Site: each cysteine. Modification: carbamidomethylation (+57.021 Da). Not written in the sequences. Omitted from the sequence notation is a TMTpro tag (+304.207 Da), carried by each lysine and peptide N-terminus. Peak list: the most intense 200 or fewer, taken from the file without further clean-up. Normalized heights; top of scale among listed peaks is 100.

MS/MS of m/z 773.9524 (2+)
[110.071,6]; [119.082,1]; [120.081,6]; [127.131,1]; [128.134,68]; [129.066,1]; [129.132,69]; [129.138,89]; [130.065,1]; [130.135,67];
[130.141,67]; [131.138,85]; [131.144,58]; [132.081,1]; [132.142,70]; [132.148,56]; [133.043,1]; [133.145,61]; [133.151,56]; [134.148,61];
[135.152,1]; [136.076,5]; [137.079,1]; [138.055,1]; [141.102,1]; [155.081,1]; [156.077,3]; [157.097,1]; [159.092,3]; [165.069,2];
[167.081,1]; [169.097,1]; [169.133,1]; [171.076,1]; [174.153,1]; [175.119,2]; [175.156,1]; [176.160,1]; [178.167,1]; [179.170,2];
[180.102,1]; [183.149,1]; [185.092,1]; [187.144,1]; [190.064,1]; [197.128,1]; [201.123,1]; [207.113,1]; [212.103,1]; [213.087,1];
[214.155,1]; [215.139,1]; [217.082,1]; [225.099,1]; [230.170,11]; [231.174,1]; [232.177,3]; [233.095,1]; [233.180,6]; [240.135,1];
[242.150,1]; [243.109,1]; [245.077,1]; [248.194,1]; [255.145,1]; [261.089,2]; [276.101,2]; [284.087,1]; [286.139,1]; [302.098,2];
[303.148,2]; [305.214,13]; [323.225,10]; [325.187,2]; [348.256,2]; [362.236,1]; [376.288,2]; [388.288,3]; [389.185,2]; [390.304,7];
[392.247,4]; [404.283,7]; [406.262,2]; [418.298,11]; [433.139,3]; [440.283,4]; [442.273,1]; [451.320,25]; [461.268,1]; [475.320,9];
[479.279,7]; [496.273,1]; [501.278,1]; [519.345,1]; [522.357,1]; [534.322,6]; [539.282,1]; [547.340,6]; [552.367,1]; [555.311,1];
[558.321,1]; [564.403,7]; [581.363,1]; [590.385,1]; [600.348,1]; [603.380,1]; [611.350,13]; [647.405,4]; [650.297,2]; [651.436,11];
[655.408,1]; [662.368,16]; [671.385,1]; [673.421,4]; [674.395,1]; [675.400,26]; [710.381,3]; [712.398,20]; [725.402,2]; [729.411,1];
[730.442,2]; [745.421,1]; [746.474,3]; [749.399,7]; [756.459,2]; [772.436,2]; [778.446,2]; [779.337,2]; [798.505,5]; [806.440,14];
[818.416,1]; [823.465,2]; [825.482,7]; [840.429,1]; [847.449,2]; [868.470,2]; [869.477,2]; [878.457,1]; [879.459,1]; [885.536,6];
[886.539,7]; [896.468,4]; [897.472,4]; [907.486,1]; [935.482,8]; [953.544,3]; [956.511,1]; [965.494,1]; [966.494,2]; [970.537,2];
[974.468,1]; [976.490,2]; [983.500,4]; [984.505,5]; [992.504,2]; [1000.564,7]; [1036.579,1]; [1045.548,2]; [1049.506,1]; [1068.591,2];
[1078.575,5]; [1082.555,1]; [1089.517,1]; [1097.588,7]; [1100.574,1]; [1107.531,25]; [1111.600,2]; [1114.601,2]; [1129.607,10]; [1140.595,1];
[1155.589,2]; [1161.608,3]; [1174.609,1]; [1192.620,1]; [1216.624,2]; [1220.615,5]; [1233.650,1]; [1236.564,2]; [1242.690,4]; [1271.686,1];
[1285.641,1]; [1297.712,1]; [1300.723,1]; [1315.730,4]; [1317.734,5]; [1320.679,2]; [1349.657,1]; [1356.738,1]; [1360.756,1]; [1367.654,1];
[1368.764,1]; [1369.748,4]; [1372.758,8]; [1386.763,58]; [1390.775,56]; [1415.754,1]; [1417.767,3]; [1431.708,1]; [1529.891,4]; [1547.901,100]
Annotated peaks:
- 129.138: reporter
- 131.138: reporter
- 132.142: reporter
- 129.132: reporter
- 128.134: reporter
- 130.141: reporter
- 130.135: reporter
- 133.145: reporter
- 134.148: reporter
- 131.144: reporter
- 132.148: reporter
- 133.151: reporter
- 451.320: y(1)
- 662.368: b(3)
- 305.214: tag ion
- 418.298: b(1)
- 651.436: y(3)
- 1129.607: y(7)
- 886.539: y(5) 13C
- 749.399: b(4)
- 564.403: y(2)
- 1000.564: y(6)
- 390.304: a(1)
- 885.536: y(5)
- 120.081: imm F
- 547.340: b(2)
- 1078.575: b(7)-H2O
- 798.505: y(4)
- 983.500: b(6)
- 897.472: b(5) 13C
- 896.468: b(5)
- 1111.600: y(7)-H2O
- 868.470: a(5)
- 965.494: b(6)-H2O
- 519.345: a(2)
- 878.457: b(5)-H2O
- 127.131: reporter
- 135.152: reporter
Candidates: {"IEDSFSLK": "99%"}
Molecular formula: C58[13C]14H117N11[15N]4O21; Bonds covered: 7 of 7

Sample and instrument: The sample derives from Rattus norvegicus. Experimental condition: material: hippocampus; time: aged (70 weeks old at start); tmt mix: ethanol gavage and water gavage rats; fraction: 4. The enzyme used for digestion was trypsin. Data were collected on Q Exactive HF.